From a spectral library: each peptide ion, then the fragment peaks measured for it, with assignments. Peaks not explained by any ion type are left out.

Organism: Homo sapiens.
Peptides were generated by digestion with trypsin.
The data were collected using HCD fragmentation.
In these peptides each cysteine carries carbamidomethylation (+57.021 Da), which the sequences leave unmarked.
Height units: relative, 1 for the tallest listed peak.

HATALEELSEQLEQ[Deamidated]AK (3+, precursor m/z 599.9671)
129.10 = 0.457 [y1-H2O]
130.09 = 0.125 [y1-NH3]
147.11 = 0.253 [y1]
185.13 = 0.307 [int(AL)]
189.09 = 0.400 [int(SE-CO)]
201.12 = 0.475 [y2-NH3]
209.10 = 0.397 [b2]
215.14 = 0.423 [int(LE-CO)]
217.08 = 0.220 [int(SE)]
218.15 = 0.397 [y2]
243.13 = 0.491 [int(LE)]
259.09 = 0.250 [int(EE)]
329.18 = 0.229 [y3-H2O]
347.19 = 0.283 [y3]
381.19 = 0.403 [b4]
494.27 = 0.596 [b5]
589.32 = 0.295 [y5]
623.31 = 0.732 [b6]
700.35 = 0.258 [y6-NH3]
752.36 = 1.000 [b7]
933.45 = 0.535 [y8]
Confidence in the match: 0.99